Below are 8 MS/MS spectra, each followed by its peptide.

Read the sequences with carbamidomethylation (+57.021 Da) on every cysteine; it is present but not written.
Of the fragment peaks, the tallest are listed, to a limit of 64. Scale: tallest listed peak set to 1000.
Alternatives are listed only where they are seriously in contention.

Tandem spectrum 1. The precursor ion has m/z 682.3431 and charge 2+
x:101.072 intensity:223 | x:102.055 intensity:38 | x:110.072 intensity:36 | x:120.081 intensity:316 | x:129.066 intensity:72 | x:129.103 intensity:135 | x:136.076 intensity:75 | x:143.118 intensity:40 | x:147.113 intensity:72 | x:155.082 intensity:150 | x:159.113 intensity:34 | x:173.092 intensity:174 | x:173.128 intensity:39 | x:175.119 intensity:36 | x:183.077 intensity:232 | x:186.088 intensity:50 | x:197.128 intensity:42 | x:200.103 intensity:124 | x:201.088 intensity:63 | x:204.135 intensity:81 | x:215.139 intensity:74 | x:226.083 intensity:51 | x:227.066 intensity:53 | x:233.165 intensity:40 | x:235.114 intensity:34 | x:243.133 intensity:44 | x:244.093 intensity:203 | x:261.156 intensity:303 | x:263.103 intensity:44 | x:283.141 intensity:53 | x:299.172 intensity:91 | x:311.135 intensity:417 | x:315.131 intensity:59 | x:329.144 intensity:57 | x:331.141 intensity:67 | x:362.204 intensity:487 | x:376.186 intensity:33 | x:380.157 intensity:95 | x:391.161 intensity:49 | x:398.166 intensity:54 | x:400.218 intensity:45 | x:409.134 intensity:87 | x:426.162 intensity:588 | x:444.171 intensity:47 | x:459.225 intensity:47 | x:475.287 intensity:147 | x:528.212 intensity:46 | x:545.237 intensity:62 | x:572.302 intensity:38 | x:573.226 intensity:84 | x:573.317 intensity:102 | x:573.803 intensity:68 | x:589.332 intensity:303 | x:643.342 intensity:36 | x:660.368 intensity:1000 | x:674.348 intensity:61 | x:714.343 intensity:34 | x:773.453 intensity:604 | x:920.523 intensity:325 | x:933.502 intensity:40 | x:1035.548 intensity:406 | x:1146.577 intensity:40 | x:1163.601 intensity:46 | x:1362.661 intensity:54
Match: EAQDFIANITGGK (99%)
Fragment ions:
101.072: imm. Q
102.055: a1+
120.081: imm. F
129.103: y1-H2O+
147.113: y1+
173.092: a2+
183.077: b2-H2O+
186.088: internal AN
197.128: internal IT-H2O
200.103: internal AQ
201.088: b2+
204.135: y2+
215.139: internal IT
244.093: internal QD
261.156: y3+
263.103: internal DF
299.172: internal IAN
311.135: b3-H2O+
315.131: internal AQD
329.144: b3+
362.204: y4+
376.186: internal DFI
391.161: internal QDF
400.218: internal ANIT
426.162: b4-H2O+
444.171: b4+
475.287: y5+
572.302: y6-NH3+
573.226: b5-H2O+
589.332: y6+
643.342: y7-NH3+
660.368: y7+
773.453: y8+
920.523: y9+
1035.548: y10+
1146.577: y11-NH3+
1163.601: y11+

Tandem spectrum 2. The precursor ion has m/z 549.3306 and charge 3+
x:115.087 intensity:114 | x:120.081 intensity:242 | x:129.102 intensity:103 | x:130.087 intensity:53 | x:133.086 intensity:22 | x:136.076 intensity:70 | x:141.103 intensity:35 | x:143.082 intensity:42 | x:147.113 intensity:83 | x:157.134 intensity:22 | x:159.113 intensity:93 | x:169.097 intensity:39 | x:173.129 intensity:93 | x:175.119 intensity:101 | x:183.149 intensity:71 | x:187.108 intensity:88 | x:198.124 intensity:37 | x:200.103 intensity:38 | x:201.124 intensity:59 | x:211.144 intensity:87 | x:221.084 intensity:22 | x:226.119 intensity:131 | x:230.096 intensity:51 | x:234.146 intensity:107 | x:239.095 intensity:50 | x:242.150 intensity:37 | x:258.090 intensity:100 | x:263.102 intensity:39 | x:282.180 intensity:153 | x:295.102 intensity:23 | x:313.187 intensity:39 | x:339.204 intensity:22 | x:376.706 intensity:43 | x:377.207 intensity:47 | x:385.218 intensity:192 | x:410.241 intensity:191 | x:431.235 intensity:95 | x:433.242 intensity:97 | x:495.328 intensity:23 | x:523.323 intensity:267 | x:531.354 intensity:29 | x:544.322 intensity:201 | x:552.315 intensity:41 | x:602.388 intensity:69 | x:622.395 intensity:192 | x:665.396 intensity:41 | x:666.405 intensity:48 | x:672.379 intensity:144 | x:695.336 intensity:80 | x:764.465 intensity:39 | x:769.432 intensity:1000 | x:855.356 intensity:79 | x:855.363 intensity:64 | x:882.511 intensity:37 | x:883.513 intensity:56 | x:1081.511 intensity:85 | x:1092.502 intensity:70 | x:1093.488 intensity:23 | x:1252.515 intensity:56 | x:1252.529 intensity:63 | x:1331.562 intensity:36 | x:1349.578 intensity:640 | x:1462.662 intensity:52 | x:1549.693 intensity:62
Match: AAPLAQLVIPQIQQR (99%)
Fragment ions:
115.087: a2+
143.082: b2+
175.119: y1+
282.180: internal APL
313.187: internal LAQ
339.204: internal IPQ
376.706: y6-NH3++
385.218: y6++
410.241: internal PLAQ
431.235: y3+
523.323: internal PLAQL
544.322: y4+
552.315: b6+
622.395: internal PLAQLV
665.396: b7+
672.379: y5+
764.465: b8+
769.432: y6+
882.511: y7+

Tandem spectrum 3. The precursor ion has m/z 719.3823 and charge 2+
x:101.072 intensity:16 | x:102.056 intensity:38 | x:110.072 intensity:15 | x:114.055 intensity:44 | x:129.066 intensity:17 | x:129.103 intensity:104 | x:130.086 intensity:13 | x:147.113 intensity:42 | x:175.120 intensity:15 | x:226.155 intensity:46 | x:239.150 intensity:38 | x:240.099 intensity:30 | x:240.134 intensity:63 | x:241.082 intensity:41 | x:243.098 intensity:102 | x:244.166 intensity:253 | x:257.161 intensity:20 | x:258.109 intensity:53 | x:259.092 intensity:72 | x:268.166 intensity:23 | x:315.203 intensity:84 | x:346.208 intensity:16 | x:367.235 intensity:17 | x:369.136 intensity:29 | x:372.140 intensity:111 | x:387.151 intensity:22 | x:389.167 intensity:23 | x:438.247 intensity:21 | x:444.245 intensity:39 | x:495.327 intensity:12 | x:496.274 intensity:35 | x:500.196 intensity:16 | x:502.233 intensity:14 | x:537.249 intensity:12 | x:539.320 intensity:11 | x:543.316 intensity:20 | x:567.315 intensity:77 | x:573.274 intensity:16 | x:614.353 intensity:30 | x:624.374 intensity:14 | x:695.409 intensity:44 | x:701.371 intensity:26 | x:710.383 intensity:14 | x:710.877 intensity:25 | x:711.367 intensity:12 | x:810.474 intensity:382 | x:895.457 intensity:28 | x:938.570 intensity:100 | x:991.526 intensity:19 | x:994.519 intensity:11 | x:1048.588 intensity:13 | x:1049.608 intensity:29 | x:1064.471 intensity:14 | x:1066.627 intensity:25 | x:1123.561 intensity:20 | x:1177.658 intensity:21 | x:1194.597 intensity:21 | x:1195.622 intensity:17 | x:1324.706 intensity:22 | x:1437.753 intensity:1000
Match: [Acetyl]-AEEQKPVAVEAPK (99%)
Fragment ions:
101.072: imm. Q
102.056: imm. E
114.055: b1+
129.103: y1-H2O+
130.086: y1-NH3+
147.113: y1+
226.155: y2-H2O+
240.099: internal EQ-H2O
241.082: internal EE-H2O
243.098: b2+
244.166: y2+
257.161: internal QK
258.109: internal EQ
259.092: internal EE
268.166: internal PVA
315.203: y3+
367.235: internal PVAV
372.140: b3+
387.151: internal EEQ
444.245: y4+
496.274: internal PVAVE
500.196: b4+
543.316: y5+
567.315: internal PVAVEA
614.353: y6+
695.409: y7-H2O+
710.383: parent-H2O++
710.877: parent-NH3++
810.474: y8+
895.457: b8+
938.570: y9+
994.519: b9+
1049.608: y10-NH3+
1066.627: y10+
1123.561: b10+
1177.658: y11-H2O+
1194.597: b11+
1324.706: y12+
1437.753: parent+

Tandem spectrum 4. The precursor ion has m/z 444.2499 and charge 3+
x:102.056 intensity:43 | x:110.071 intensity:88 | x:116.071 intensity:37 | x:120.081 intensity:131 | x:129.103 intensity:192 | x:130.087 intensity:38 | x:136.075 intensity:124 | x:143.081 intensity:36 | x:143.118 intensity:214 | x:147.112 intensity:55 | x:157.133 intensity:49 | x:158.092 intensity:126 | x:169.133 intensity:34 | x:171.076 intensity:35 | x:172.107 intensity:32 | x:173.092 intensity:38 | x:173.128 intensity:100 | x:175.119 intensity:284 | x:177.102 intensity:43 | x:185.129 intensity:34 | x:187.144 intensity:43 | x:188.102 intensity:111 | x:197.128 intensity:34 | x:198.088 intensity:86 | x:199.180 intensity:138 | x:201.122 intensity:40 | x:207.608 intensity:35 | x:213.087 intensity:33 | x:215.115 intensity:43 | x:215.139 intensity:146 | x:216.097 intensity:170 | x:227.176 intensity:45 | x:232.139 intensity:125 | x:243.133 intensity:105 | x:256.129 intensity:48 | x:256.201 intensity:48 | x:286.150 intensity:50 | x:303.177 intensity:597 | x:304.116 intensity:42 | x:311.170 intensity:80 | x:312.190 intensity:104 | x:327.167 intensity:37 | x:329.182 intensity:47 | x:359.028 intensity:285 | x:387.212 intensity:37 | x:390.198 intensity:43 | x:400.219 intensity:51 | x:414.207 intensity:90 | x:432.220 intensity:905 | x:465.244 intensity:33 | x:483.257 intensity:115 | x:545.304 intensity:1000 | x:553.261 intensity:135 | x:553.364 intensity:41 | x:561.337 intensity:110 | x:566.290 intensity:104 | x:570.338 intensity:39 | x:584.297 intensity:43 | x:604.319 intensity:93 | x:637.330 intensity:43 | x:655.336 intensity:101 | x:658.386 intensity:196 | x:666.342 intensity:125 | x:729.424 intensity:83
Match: NTIATTAILEAGR (99%)
Fragment ions:
102.056: imm. E
157.133: internal IA-CO
158.092: y1-NH3+
173.092: internal AT
175.119: y1+
185.129: internal IA
187.144: internal TI-CO
188.102: a2+
197.128: internal TI-H2O
198.088: b2-H2O+
199.180: internal IL-CO
207.608: y4-H2O++
215.115: y2-NH3+
215.139: internal TI
216.097: b2+
227.176: internal IL
232.139: y2+
243.133: internal LE
286.150: y3-NH3+
303.177: y3+
311.170: b3-H2O+
329.182: b3+
400.219: b4+
414.207: y4-H2O+
432.220: y4+
483.257: b5-H2O+
545.304: y5+
584.297: b6-H2O+
655.336: b7-H2O+
658.386: y6+
729.424: y7+

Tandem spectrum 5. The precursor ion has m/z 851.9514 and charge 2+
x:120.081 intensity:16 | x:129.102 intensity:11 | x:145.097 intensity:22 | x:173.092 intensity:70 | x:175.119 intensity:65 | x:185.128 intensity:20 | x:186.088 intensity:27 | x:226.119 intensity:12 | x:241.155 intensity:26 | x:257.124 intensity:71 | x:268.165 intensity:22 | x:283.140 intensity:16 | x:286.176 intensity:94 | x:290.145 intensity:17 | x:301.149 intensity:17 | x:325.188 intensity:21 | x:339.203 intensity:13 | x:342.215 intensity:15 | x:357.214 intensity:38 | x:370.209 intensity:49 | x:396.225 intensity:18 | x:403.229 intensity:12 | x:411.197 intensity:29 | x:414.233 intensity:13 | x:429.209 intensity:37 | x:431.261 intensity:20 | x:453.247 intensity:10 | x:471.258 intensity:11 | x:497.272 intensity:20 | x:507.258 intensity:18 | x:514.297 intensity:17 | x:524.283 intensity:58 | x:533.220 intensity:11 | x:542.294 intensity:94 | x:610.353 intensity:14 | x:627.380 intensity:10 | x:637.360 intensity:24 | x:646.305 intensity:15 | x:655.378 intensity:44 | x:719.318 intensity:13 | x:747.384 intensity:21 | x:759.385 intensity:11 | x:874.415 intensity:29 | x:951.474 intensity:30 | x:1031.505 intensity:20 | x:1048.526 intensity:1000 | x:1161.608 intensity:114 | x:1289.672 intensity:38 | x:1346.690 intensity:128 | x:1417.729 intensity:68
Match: TAIAGQIPGFCALIDR (99%)
Fragment ions:
120.081: imm. F
145.097: a2+
173.092: b2+
175.119: y1+
185.128: internal AI
186.088: internal GQ
257.124: internal AGQ
268.165: b3-H2O+
286.176: b3+
290.145: y2+
339.203: b4-H2O+
357.214: b4+
370.209: internal IAGQ
396.225: b5-H2O+
403.229: y3+
414.233: b5+
514.297: a6+
524.283: b6-H2O+
533.220: internal PGFCA
542.294: b6+
627.380: a7+
646.305: internal PGFCAL
655.378: b7+
747.384: y6+
951.474: y8+
1031.505: y9-NH3+
1048.526: y9+
1161.608: y10+
1289.672: y11+
1346.690: y12+
1417.729: y13+

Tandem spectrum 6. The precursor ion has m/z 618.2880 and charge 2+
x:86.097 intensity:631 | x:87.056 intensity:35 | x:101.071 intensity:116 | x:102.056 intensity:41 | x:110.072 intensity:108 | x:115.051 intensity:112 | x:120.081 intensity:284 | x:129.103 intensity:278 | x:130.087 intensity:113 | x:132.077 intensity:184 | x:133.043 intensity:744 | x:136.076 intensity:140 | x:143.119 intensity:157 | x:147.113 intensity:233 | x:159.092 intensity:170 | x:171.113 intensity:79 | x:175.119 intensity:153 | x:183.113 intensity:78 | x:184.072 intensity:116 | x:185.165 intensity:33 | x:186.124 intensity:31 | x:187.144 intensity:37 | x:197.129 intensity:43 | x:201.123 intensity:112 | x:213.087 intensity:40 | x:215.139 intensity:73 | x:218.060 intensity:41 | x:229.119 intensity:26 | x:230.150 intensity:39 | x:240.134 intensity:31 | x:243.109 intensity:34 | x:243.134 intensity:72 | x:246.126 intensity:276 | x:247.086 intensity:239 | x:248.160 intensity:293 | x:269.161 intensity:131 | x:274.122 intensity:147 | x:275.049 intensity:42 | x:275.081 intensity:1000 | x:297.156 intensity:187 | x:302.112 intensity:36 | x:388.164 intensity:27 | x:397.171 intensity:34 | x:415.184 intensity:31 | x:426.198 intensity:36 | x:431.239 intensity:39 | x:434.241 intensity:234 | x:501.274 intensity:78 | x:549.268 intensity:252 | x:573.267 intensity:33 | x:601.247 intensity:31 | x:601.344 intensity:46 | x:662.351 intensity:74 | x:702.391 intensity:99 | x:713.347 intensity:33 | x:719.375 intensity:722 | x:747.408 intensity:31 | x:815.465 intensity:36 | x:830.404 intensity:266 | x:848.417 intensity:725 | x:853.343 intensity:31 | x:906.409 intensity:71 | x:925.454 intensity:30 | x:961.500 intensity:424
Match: GGCLEGLDWTK (99%)
Fragment ions:
86.097: imm. L/I
87.056: a2+
102.056: imm. E
115.051: b2+
129.103: y1-H2O+
130.087: y1-NH3+
133.043: imm. C(cam)
143.119: internal GL-CO
147.113: y1+
159.092: imm. W
171.113: internal GL
201.123: internal LD-CO
215.139: internal LE-CO
218.060: internal GC
229.119: internal LD
230.150: y2-H2O+
243.134: internal LE
246.126: internal CL-CO
247.086: a3+
248.160: y2+
274.122: internal CL
275.081: b3+
302.112: internal DW
388.164: b4+
415.184: internal EGLD
434.241: y3+
549.268: y4+
662.351: y5+
719.375: y6+
830.404: y7-H2O+
848.417: y7+
961.500: y8+

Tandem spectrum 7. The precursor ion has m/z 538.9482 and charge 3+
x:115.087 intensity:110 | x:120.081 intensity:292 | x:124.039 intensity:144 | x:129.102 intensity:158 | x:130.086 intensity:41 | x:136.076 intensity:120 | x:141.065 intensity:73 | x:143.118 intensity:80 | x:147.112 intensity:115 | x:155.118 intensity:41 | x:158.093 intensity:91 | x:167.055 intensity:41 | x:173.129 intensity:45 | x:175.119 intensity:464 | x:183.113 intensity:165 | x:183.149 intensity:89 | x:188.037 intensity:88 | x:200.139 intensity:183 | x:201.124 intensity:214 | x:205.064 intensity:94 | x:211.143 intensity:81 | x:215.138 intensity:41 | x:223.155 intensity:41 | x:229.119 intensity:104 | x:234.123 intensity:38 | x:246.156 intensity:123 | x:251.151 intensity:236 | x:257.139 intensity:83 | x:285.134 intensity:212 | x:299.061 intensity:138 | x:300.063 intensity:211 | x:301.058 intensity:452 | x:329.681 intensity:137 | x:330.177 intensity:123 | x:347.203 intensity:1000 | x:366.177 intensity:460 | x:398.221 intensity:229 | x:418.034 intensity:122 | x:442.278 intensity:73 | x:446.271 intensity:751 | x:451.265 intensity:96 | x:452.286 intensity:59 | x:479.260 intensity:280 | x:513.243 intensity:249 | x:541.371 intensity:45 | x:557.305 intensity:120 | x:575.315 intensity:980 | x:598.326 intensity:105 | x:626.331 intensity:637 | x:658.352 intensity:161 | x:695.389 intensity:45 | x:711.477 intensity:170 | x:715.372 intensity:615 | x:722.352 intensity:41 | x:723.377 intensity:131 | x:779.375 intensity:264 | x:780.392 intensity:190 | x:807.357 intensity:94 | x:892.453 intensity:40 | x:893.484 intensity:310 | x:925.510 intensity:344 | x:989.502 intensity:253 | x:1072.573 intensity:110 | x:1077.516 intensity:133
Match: IDLHFPLGM[Oxidation]EVTAR (98%)
Fragment ions:
120.081: imm. F
158.093: y1-NH3+
175.119: y1+
183.149: internal PL-CO
201.124: a2+
205.064: internal GM[Oxidation]
211.143: internal PL
223.155: internal LH-CO
229.119: b2+
246.156: y2+
251.151: internal LH
257.139: internal HF-CO
285.134: internal HF
330.177: y3-NH3+
347.203: y3+
366.177: internal DLH
398.221: internal LHF
446.271: y4+
451.265: a4+
479.260: b4+
513.243: internal DLHF
557.305: y5-H2O+
575.315: y5+
626.331: b5+
658.352: y6-CH4SO+
695.389: a6+
715.372: y7-CH4SO+
722.352: y6+
723.377: b6+
779.375: y7+
892.453: y8+
893.484: b8+
925.510: y9-CH4SO+
989.502: y9+
1072.573: y10-CH4SO+

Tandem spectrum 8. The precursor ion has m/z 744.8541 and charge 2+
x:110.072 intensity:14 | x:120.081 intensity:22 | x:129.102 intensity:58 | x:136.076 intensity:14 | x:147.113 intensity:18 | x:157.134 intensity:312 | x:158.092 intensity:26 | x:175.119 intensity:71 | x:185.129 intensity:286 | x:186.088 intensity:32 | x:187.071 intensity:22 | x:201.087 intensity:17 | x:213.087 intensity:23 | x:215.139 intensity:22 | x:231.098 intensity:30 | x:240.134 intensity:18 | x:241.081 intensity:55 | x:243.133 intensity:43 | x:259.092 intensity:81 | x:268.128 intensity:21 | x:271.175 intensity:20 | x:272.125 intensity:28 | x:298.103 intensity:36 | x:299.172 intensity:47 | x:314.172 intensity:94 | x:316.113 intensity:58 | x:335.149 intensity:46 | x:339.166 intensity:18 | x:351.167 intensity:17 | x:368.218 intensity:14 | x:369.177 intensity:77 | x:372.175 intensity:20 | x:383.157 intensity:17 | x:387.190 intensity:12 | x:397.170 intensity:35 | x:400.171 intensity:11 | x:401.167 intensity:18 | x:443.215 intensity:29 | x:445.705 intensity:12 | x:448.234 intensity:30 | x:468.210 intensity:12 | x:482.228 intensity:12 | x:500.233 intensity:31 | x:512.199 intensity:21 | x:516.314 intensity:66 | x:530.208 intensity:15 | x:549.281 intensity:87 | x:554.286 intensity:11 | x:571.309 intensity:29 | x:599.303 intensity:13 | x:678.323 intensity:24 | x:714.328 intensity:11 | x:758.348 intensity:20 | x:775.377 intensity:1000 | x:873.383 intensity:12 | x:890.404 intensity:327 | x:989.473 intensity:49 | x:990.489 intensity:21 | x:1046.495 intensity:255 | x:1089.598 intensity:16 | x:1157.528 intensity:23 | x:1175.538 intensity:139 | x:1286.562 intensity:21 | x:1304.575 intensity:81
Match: ALEEGVDPETLCR (99%)
Fragment ions:
157.134: a2+
158.092: y1-NH3+
175.119: y1+
185.129: b2+
187.071: internal EG
213.087: internal DP
215.139: internal TL
231.098: internal ET
241.081: internal EE-H2O
243.133: internal LE
259.092: internal EE
272.125: internal GVD
298.103: internal EEG-H2O
314.172: b3+
316.113: internal EEG
335.149: y2+
369.177: internal GVDP
372.175: internal LEE
401.167: internal EGVD
443.215: b4+
445.705: y7++
448.234: y3+
482.228: b5-H2O+
500.233: b5+
549.281: y4+
571.309: a6+
599.303: b6+
678.323: y5+
714.328: b7+
758.348: y6-NH3+
775.377: y6+
873.383: y7-NH3+
890.404: y7+
989.473: y8+
1046.495: y9+
1157.528: y10-H2O+
1175.538: y10+
1286.562: y11-H2O+
1304.575: y11+

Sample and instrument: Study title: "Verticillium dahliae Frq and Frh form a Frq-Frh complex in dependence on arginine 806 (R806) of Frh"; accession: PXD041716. Sample organism: Verticillium dahliae JR2. The digestion used trypsin. The instrument was Q Exactive HF. Fragments with a clear isotope pattern were recalculated as singly charged ions.